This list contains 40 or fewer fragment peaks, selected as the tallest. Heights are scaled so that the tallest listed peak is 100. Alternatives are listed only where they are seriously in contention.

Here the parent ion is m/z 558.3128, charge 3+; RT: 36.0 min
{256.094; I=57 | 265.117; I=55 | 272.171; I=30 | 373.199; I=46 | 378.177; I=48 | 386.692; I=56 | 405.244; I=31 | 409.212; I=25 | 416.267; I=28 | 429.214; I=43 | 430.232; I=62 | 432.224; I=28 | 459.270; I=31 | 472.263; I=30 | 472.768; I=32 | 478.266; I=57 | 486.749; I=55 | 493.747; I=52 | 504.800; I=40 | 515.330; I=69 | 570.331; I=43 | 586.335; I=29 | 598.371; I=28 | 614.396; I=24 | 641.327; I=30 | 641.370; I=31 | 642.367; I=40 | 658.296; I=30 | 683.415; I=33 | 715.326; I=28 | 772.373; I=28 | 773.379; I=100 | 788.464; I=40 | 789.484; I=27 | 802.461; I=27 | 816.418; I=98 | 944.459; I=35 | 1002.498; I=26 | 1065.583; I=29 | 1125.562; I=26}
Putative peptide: FRDAPQGLSSVVLGAR, 90%
Modified residues: none
Chemical formula: C73H121N23O22
Theoretical neutral mass: 1671.9057 Da
Matched intensity: 23%
Species: Caulobacter vibrioides
Peaks accounted for:
{256.094; I=57 "?" | 265.117; I=55 "?" | 272.171; I=30 "?" | 373.199; I=46 "?" | 378.177; I=48 "b(7)-NH3^2" | 386.692; I=56 "b(7)^2" | 405.244; I=31 "?" | 409.212; I=25 "?" | 416.267; I=28 "y(4)" | 429.214; I=43 "?" | 430.232; I=62 "?" | 432.224; I=28 "?" | 459.270; I=31 "?" | 472.263; I=30 "?" | 472.768; I=32 "?" | 478.266; I=57 "?" | 486.749; I=55 "b(9)^2" | 493.747; I=52 "?" | 504.800; I=40 "?" | 515.330; I=69 "y(5)" | 570.331; I=43 "?" | 586.335; I=29 "?" | 598.371; I=28 "?" | 614.396; I=24 "y(6)" | 641.327; I=30 "?" | 641.370; I=31 "?" | 642.367; I=40 "?" | 658.296; I=30 "?" | 683.415; I=33 "y(7)-H2O" | 715.326; I=28 "?" | 772.373; I=28 "b(7)" | 773.379; I=100 "?" | 788.464; I=40 "y(8)" | 789.484; I=27 "?" | 802.461; I=27 "?" | 816.418; I=98 "?" | 944.459; I=35 "?" | 1002.498; I=26 "?" | 1065.583; I=29 "?" | 1125.562; I=26 "?"}
Likely interfering peptide: LWELDGQVR (2+, m/z 558.29): b(3) 429.21, y(4) 459.27, y(7) 816.42, y(8) 1002.50

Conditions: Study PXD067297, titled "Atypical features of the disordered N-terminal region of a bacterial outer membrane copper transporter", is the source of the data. Sample source (organism): Caulobacter vibrioides NA1000. Experimental condition: strain: NA1000; medium: PYE. The proteins were cleaved with trypsin. Tandem mass spectra were obtained on timsTOF Pro.